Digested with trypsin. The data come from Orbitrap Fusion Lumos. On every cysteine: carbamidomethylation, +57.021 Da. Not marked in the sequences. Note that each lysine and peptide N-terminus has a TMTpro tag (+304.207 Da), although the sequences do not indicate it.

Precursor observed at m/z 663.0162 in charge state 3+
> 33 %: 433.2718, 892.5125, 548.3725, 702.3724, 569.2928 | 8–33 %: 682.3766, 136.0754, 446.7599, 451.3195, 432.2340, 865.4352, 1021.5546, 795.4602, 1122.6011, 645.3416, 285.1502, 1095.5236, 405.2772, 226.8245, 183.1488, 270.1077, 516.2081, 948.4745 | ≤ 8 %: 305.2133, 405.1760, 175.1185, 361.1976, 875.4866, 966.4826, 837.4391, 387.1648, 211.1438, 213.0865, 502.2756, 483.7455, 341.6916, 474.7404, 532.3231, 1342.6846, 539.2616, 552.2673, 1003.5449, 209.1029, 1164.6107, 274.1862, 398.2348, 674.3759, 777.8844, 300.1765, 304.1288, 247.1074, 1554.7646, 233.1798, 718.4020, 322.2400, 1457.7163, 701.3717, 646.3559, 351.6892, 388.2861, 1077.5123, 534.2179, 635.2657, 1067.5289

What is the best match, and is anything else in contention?
#1 QPN[Deamidated]GYTEPLLHAWR 98%

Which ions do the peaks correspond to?
imm Y 136.0754 | y1 175.1185 | int. PL-CO 183.1488 | int. HA 209.1029 | int. PL 211.1438 | int. PN[Deamidated] 213.0865 | int. PN[Deamidated]G 270.1077 | y4++ 285.1502 | tag ion 305.2133 | y5++ 341.6916 | y2 361.1976 | y6++ 398.2348 | a1 405.2772 | y3 432.2340 | b1 433.2718 | y7++ 446.7599 | y8-H2O++ 502.2756 | int. PLLHA 532.3231 | int. PN[Deamidated]GYT 534.2179 | y4-NH3 552.2673 | y4 569.2928 | a4 674.3759 | y5 682.3766 | b4 702.3724 | int. PLLHAW 718.4020 | y13++ 777.8844 | y6 795.4602 | a5 837.4391 | b5 865.4352 | y7-NH3 875.4866 | y7 892.5125 | b6-H2O 948.4745 | b6 966.4826 | y8-H2O 1003.5449 | y8 1021.5546 | a7 1067.5289 | b7-H2O 1077.5123 | b7 1095.5236 | y9 1122.6011 | y11 1342.6846 | y12 1457.7163 | y13 1554.7646

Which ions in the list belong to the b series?
b1, b4, b5, b6 and b7.

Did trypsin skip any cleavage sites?
There are none.

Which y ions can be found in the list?
y1, y2, y3, y4, y5, y6, y7, y8, y9, y11, y12 and y13.

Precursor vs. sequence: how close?
That is an error of -0.8 ppm, since the calculated m/z is 663.0167.